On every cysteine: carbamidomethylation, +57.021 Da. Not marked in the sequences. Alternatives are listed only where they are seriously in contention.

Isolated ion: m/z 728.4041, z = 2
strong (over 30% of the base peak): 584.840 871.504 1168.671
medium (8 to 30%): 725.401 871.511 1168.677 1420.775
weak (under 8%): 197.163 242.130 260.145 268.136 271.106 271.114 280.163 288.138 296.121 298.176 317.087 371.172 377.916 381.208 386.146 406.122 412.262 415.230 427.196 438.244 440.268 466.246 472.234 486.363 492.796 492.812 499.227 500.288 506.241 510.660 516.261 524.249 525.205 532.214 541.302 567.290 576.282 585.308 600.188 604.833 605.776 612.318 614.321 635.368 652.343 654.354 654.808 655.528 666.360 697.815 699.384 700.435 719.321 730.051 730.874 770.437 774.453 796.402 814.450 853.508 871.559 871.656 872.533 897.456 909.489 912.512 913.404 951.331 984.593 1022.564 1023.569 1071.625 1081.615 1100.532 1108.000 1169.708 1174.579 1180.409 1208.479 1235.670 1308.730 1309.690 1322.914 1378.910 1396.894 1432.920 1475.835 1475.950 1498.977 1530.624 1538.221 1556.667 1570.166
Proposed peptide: WTPSLPQCILIK - 99%
Mods: only the fixed ones
Monoisotopic mass: 1454.7956 Da
Matched intensity: 40%
Bond coverage: 8 of 11
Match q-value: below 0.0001
Observed mass: 1454.794 Da
Order taken from the database: Q7-C8
Peak assignments:
m/z 280.163: PSL-H2O internal
m/z 288.138: b2
m/z 298.176: PSL internal
m/z 386.146: PQC internal
m/z 486.363: y4
m/z 492.796: y8²⁺
m/z 500.288: CILI internal
m/z 567.290: b5-H2O
m/z 584.840: y10²⁺
m/z 585.308: b5
m/z 612.318: PQCIL internal
m/z 635.368: y11²⁺
m/z 725.401: PQCILI internal
m/z 774.453: y6
m/z 871.504: y7
m/z 984.593: y8
m/z 1071.625: y9
m/z 1168.677: y10
m/z 1309.690: b11

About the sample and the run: Digestion of the proteins employed trypsin. MS instrument: timsTOF Pro.